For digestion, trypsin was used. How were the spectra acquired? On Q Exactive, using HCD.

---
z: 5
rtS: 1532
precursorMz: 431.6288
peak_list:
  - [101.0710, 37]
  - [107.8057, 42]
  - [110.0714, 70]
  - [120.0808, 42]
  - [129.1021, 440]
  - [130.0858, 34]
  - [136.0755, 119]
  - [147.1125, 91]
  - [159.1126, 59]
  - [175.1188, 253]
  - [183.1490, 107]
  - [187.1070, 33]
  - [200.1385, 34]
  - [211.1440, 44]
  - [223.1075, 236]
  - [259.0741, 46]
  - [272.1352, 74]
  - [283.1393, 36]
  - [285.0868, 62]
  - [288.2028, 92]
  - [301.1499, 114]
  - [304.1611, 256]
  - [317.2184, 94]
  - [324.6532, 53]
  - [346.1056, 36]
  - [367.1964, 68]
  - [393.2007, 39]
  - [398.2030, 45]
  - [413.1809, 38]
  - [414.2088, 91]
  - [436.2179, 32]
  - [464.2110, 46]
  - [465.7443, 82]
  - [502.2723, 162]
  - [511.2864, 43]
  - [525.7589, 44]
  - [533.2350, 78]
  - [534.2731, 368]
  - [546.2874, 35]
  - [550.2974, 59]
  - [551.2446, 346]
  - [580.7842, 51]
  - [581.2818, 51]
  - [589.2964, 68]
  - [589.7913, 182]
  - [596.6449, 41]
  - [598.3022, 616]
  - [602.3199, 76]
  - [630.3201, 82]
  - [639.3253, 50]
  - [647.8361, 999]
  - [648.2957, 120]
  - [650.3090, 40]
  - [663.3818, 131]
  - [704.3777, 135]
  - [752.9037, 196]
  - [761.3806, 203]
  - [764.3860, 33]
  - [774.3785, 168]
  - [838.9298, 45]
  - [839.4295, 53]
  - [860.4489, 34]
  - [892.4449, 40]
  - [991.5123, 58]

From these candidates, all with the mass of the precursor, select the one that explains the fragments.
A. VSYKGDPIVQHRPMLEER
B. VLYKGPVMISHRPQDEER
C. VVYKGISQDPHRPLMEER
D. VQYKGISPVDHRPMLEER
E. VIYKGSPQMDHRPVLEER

VSYKGDPIVQHRPMLEER, option A. Ion matches (b and y): 16 for A, 2 for B, 6 for C, 6 for D and 3 for E.

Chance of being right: 0.99
Peak labels: 101.0710 (imm(Q)) | 110.0714 (imm(H)) | 136.0755 (imm(Y)) | 159.1126 (a2) | 175.1188 (y1) | 183.1490 (internal PI-CO) | 187.1070 (b2) | 211.1440 (internal PI) | 301.1499 (internal KGD) | 304.1611 (y2) | 398.2030 (internal KGDP) | 436.2179 (internal SYKG) | 464.2110 (internal YKGD) | 465.7443 (y7++) | 502.2723 (y12+++) | 525.7589 (y8-NH3++) | 534.2731 (y8++) | 546.2874 (y4) | 589.2964 (y9-H2O++) | 589.7913 (y9-NH3++) | 598.3022 (y9++) | 602.3199 (y15+++) | 639.3253 (y10-NH3++) | 647.8361 (y10++) | 650.3090 (b6) | 704.3777 (y11++) | 752.9037 (y12++) | 774.3785 (y6) | 838.9298 (y14++) | 839.4295 (y14++ 13C) | 860.4489 (b8)